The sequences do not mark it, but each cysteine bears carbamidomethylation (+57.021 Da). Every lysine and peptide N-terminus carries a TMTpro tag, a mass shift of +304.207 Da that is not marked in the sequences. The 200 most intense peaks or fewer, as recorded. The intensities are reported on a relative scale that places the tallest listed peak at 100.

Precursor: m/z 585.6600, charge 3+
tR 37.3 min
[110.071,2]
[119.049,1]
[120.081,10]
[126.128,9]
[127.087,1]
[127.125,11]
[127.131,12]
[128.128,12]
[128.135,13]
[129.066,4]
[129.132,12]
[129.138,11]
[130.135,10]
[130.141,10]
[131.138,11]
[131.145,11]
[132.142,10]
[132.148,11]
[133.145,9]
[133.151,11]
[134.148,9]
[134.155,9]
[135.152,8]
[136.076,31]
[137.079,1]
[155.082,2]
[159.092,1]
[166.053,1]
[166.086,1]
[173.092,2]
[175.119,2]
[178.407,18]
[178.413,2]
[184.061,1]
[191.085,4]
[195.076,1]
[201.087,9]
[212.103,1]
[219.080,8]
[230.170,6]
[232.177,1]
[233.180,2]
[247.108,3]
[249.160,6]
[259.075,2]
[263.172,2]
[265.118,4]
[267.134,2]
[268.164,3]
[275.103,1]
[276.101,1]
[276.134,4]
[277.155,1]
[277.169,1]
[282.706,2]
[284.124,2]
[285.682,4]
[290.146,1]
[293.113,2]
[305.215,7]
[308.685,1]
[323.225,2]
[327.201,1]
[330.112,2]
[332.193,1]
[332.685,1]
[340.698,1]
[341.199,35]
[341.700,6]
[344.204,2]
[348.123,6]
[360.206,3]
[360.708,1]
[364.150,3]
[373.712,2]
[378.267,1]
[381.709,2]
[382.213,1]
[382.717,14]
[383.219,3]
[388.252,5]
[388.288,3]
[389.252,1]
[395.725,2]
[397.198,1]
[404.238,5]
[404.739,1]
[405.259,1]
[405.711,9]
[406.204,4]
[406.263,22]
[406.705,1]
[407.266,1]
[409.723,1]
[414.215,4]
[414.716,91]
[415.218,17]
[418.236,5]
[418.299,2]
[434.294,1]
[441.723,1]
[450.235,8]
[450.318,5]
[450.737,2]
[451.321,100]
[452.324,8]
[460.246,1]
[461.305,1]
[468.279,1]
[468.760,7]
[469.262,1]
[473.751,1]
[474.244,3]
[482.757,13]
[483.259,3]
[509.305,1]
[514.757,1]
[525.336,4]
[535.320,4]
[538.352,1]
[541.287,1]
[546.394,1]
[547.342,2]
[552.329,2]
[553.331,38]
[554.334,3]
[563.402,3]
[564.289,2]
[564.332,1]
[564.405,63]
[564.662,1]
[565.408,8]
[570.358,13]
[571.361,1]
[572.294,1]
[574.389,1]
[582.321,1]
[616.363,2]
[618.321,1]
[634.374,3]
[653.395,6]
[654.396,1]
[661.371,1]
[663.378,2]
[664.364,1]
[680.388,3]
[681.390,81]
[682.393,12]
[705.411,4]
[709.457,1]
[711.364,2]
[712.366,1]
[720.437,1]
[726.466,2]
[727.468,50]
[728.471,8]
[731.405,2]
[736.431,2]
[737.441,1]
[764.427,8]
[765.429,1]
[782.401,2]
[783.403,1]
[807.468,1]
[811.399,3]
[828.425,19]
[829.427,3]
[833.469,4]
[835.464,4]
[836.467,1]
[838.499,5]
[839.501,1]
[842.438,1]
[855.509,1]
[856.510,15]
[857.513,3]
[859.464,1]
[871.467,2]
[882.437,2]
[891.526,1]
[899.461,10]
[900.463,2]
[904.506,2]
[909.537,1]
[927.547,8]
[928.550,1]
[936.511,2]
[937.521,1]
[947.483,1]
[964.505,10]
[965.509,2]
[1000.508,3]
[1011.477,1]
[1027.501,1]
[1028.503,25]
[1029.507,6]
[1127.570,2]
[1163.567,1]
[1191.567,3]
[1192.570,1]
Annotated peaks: [(451.321, "y1 +K"), (564.405, "y2 +L"), (282.706, "y2(2+)"), (727.468, "y3 +Y"), (856.510, "y4 +E"), (927.547, "y5 +A"), (406.263, "b1 +T"), (553.331, "b2 +F"), (681.390, "b3 +Q"), (828.425, "b4 +M[+15.9949]"), (899.461, "b5 +A"), (1028.503, "b6 +E"), (1191.567, "b7 +Y"), (434.294, "y1-NH3"), (546.394, "y2-H2O"), (709.457, "y3-H2O"), (838.499, "y4-H2O"), (909.537, "y5-H2O"), (535.320, "b2-H2O"), (663.378, "b3-H2O"), (664.364, "b3-NH3"), (764.427, "b4-CH4SO"), (811.399, "b4-NH3"), (835.464, "b5-CH4SO"), (882.437, "b5-NH3"), (964.505, "b6-CH4SO"), (1011.477, "b6-NH3"), (1127.570, "b7-CH4SO"), (378.267, "a1"), (525.336, "a2"), (653.395, "a3"), (871.467, "a5"), (1000.508, "a6"), (1163.567, "a7"), (173.092, "int AE-CO"), (191.085, "int M[+15.9949]A-CO"), (201.087, "int AE"), (219.080, "int M[+15.9949]A"), (249.160, "int YL-CO"), (265.118, "int EY-CO"), (275.103, "int EY-H2O"), (276.101, "int QM[+15.9949]"), (276.134, "int FQ"), (277.155, "int YL"), (293.113, "int EY"), (330.112, "int M[+15.9949]AE-H2O"), (348.123, "int M[+15.9949]AE"), (364.150, "int AEY"), (120.081, "imm. F"), (136.076, "imm. Y"), (305.215, "intact tag"), (126.128, "reporter"), (127.125, "reporter"), (127.131, "reporter"), (128.128, "reporter"), (128.135, "reporter"), (129.132, "reporter"), (129.138, "reporter"), (130.135, "reporter"), (130.141, "reporter"), (131.138, "reporter"), (131.145, "reporter"), (132.142, "reporter"), (132.148, "reporter"), (133.145, "reporter"), (133.151, "reporter"), (134.148, "reporter"), (134.155, "reporter"), (135.152, "reporter"), (137.079, "imm. Y iso1"), (407.266, "b1 iso1"), (452.324, "y1 iso1"), (554.334, "b2 iso1"), (565.408, "y2 iso1"), (654.396, "a3 iso1"), (682.393, "b3 iso1"), (728.471, "y3 iso1"), (765.429, "b4-CH4SO iso1"), (829.427, "b4 iso1"), (836.467, "b5-CH4SO iso1"), (839.501, "y4-H2O iso1"), (857.513, "y4 iso1"), (900.463, "b5 iso1"), (928.550, "y5 iso1"), (965.509, "b6-CH4SO iso1"), (1029.507, "b6 iso1"), (1192.570, "b7 iso1")]
Top hit: TFQM[+15.9949]AEYLK (firm, 99%)
Calculated monoisotopic mass: 1753.9570 Da
Share of listed intensity explained: 67%
Bond coverage: 8 of 8
Protein: Replication factor C subunit 2 (RFC2, P35250)
Location: 305-313

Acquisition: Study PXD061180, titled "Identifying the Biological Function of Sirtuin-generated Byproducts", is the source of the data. Derived from Homo sapiens. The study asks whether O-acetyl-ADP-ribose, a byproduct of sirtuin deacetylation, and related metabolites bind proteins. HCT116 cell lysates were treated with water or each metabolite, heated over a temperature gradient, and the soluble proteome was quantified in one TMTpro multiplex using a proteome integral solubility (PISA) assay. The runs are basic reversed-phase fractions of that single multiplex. Recorded for this sample: strain: HCT116; material: cell lysate; extract: soluble fraction after 48-58 °C heat gradient; multiplexed treatments: water control, O-acetyl-ADP-ribose, ADP-ribose, nicotinamide, NAD, AMP (1 mM each). Proteins were proteolysed with trypsin. Spectra were acquired by HCD fragmentation; the instrument was Orbitrap Fusion Lumos.